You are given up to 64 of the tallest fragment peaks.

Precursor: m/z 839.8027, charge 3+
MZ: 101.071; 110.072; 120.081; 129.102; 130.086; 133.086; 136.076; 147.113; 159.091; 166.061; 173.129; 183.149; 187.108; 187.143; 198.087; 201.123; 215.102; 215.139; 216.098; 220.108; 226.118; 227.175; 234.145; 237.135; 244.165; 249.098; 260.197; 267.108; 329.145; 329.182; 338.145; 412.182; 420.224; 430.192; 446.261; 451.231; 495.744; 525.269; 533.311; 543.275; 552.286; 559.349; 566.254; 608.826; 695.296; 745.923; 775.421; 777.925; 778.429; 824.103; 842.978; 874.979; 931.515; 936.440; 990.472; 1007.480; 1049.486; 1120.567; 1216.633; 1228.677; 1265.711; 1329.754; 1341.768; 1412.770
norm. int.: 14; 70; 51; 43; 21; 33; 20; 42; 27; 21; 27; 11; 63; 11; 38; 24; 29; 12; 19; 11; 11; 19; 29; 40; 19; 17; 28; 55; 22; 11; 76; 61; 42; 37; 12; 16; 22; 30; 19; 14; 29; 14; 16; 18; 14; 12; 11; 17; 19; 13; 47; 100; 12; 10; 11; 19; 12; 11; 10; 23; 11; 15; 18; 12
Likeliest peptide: DVNTILLPPHGAM(ox)VGQVLLLWSK
Probability correct: 0.99
Formula: C116H189N29O31S
Theoretical neutral mass: 2516.3825 Da
Precursor error: +1.5 ppm
Backbone bonds with an ion: 12 of 22
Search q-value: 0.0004
Stretches of unproven order: D1-V2, H10-A12, M13-L19
Fragment matches:
147.113  y1
234.145  y2
420.224  y3
533.311  y4
777.925  y14++
874.979  y16++
931.515  y17++
215.102  b2
329.145  b3
430.192  b4
543.275  b5
1228.677  b12
129.102  y1-H2O
130.086  y1-NH3
745.923  y14-CH4SO++
842.978  y16-CH4SO++
412.182  b4-H2O
525.269  b5-H2O
187.108  a2
187.143  TI-CO internal
198.087  NT-H2O internal
215.139  TI internal
216.098  NT internal
227.175  IL internal
329.182  NTI internal
101.071  immonium Q
110.072  immonium H
159.091  immonium W
778.429  y14++ isotope

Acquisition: Origin (species): Drosophila melanogaster. Cleaved with trypsin. Precursors were fragmented using HCD; instrument: Q Exactive.